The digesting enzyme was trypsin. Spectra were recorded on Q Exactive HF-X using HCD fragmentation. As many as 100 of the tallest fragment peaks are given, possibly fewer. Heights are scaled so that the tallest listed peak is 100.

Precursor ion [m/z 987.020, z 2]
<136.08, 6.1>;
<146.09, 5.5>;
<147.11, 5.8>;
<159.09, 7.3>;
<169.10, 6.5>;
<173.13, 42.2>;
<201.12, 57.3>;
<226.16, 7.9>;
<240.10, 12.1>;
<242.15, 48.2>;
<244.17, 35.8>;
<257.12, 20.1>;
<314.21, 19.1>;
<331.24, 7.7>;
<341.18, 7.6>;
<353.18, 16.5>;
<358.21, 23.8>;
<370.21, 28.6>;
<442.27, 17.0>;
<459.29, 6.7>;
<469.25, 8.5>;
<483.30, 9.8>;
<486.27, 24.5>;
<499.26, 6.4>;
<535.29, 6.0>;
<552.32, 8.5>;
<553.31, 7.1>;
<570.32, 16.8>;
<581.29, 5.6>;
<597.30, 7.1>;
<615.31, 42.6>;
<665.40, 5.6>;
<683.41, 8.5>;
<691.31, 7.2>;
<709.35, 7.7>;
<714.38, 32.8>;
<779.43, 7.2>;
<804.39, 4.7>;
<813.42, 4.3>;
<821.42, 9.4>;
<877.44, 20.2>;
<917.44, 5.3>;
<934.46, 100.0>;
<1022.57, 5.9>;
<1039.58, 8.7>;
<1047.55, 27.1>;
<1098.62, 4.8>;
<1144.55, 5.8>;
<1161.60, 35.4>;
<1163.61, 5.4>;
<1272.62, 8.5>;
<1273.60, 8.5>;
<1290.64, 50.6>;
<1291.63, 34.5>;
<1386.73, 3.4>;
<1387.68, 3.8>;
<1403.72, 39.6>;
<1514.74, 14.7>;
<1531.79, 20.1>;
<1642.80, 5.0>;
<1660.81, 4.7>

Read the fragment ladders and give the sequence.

Since the precursor at m/z 987.020 has charge 2+, its neutral mass is 1972.025 Da.

Beginning at water plus a proton (19.018), read the y ions from the C-terminus:
y1 147.11: +128.09 = K
y2 244.17: +97.06 = P
y3 358.21: +114.04 = N
y4 486.27: +128.06 = Q
y5 615.31: +129.04 = E
y6 714.38: +99.07 = V
y7 877.44: +163.06 = Y
y8 934.46: +57.02 = G
y9 1047.55: +113.09 = L/I
y10 1161.60: +114.05 = N
y11 1290.64: +129.04 = E
y12 1403.72: +113.08 = L/I
y13 1531.79: +128.07 = Q
Step from the final y ion to the whole peptide (MH+): 441.24 = a stretch of undetermined residues

Stepping through the b ions from the N-terminus, beginning from a proton (1.007):
b2 201.12: +200.11 = a mass that would fit L/I + S, or T + V
b3 314.21: +113.09 = L/I
b4 442.27: +128.06 = Q
b5 570.32: +128.05 = Q
b6 683.41: +113.09 = L/I
b? 1039.58: +356.17 = a stretch of undetermined residues

Partial sequence: {200.11}LQQLENLGYVEQNPK. Each L may be isoleucine.

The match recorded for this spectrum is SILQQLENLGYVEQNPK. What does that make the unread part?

200.11 = SI (calculated 200.116)
The peptide's calculated mass is 1972.027 Da.

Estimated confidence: 99%
Explained peaks: 147.11 = y(1), 244.17 = y(2), 358.21 = y(3), 486.27 = y(4), 615.31 = y(5), 714.38 = y(6), 877.44 = y(7), 934.46 = y(8), 1047.55 = y(9), 1161.60 = y(10), 581.29 = y(10)++, 1290.64 = y(11), 1403.72 = y(12), 1531.79 = y(13), 201.12 = b(2), 314.21 = b(3), 442.27 = b(4), 570.32 = b(5), 683.41 = b(6), 1039.58 = b(9), 226.16 = y(2)-H2O, 341.18 = y(3)-NH3, 469.25 = y(4)-NH3, 597.30 = y(5)-H2O, 917.44 = y(8)-NH3, 1144.55 = y(10)-NH3, 1272.62 = y(11)-H2O, 1273.60 = y(11)-NH3, 1514.74 = y(13)-NH3, 1642.80 = y(14)-NH3, 821.42 = y(14)-H2O++, 552.32 = b(5)-H2O, 553.31 = b(5)-NH3, 665.40 = b(6)-H2O, 1022.57 = b(9)-NH3, 173.13 = a(2), 242.15 = LQ internal, 257.12 = QQ internal, 370.21 = LQQ internal, 483.30 = ILQQ internal, 499.26 = QQLE internal, 136.08 = Imm-Y